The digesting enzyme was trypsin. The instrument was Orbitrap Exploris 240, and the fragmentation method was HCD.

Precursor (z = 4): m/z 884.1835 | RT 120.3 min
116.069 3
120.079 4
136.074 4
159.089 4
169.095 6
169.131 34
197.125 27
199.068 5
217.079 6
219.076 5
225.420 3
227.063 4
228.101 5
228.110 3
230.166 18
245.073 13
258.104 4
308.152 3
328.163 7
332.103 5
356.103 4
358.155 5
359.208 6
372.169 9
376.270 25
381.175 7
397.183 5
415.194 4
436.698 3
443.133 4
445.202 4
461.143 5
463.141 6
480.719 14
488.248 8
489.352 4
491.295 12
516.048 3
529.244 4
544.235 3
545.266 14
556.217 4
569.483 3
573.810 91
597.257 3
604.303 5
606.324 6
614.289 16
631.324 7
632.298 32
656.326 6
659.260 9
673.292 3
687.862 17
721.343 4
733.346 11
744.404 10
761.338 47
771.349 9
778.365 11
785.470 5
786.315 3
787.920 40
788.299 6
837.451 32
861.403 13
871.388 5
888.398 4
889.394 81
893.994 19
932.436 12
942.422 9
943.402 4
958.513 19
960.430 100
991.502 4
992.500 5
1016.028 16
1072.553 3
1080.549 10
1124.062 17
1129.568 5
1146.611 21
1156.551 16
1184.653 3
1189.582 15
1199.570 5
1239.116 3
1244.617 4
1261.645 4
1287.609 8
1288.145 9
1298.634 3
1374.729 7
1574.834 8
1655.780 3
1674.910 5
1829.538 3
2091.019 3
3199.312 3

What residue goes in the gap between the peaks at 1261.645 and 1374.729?
The spacing of 113.084 matches leucine or isoleucine (L/I), whose residue mass is 113.084.

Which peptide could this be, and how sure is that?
{"[+229.1629]-EEGSEQAPVMSEDELVSIIDGVLRDDDK[+229.1629]": "99%"}

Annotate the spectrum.
y1 +K[+229.1629] at 376.270 | y2 +D at 491.295 | y3 +D at 606.324 | y4 +D at 721.343 | y8 at 1146.611 | y8²⁺ at 573.810 | y9 +D at 1261.645 | y9²⁺ at 631.324 | y10 +I at 1374.729 | y10²⁺ at 687.862 | y11²⁺ +I at 744.404 | y12 +S at 1574.834 | y12²⁺ at 787.920 | y13²⁺ +V at 837.451 | y14²⁺ +L at 893.994 | y15²⁺ +E at 958.513 | y16²⁺ +D at 1016.028 | y17²⁺ +E at 1080.549 | y18²⁺ +S at 1124.062 | y19²⁺ +M at 1189.582 | y20²⁺ +V at 1239.116 | b1 +[+229.1629]-E at 359.208 | b2 +E at 488.248 | b3 +G at 545.266 | b4 +S at 632.298 | b5 +E at 761.338 | b6 +Q at 889.394 | b7 +A at 960.430 | b9 +PV at 1156.551 | y9-NH3 at 1244.617 | b4-H2O at 614.289 | b6-H2O at 871.388 | b7-H2O at 942.422 | b7-NH3 at 943.402 | a4 at 604.303 | a5 at 733.346 | a6 at 861.403 | a7 at 932.436 | internal AP at 169.095 | internal PV-CO at 169.131 | internal PV at 197.125 | internal SE-H2O at 199.068 | internal SE at 217.079 | internal MS at 219.076 | internal ED-H2O at 227.063 | internal ED at 245.073 | internal EQ at 258.104 | internal PVM at 328.163 | internal SED at 332.103 | internal DEL at 358.155 | internal PVMS at 415.194 | internal SEDE at 461.143 | internal MSED at 463.141 | internal PVMSE at 544.235 | internal PVMSED at 659.260 | intact tag at 230.166

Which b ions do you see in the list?
b1, b2, b3, b4, b5, b6, b7 and b9.

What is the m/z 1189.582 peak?
That's y19²⁺ at m/z 1189.582, in other words the last 19 residues (MSEDELVSIIDGVLRDDDK), charge 2+.

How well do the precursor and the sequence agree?
The calculated value is m/z 884.1947, and the resulting error is -12.6 ppm.